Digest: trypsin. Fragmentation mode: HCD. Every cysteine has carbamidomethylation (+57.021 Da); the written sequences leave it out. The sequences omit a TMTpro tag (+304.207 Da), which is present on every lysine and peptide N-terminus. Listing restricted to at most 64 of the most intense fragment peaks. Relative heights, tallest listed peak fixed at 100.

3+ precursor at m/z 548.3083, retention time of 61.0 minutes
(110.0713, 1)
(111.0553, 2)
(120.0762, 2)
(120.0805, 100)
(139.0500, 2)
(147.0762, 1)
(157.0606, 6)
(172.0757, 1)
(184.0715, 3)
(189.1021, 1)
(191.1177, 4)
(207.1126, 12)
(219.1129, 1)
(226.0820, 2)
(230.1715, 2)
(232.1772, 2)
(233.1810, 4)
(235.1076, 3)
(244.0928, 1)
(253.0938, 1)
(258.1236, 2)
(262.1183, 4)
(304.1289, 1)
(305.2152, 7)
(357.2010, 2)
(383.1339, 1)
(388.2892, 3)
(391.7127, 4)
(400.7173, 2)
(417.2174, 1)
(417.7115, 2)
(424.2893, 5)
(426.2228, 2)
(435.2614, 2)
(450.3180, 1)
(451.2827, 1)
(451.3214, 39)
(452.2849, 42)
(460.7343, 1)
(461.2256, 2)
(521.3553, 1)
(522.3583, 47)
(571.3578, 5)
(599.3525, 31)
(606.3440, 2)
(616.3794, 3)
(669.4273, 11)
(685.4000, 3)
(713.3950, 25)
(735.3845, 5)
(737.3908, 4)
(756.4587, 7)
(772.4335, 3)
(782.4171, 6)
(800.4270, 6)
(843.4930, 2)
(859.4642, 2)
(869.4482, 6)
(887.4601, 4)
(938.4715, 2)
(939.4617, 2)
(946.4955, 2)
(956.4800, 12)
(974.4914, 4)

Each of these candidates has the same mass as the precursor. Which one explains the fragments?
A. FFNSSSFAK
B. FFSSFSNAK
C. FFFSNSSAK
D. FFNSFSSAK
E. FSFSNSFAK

Chosen: A (FFNSSSFAK). Ion types: b and y; matched: 11 for A, 4 for B, 4 for C, 7 for D and 7 for E.

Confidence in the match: 99%
Labelled peaks: F immonium at 120.0805; FA-CO internal at 191.1177; SF-CO internal at 207.1126; FA internal at 219.1129; SF internal at 235.1076; FN internal at 262.1183; tag ion at 305.2152; a1 at 424.2893; y1 at 451.3214; b1 at 452.2849; y2 at 522.3583; a2 at 571.3578; b2 at 599.3525; y3 at 669.4273; a3 at 685.4000; b3 at 713.3950; y4 at 756.4587; a4 at 772.4335; b4-H2O at 782.4171; b4 at 800.4270; y5 at 843.4930; a5 at 859.4642; b5-H2O at 869.4482; b5 at 887.4601; a6 at 946.4955; b6-H2O at 956.4800; b6 at 974.4914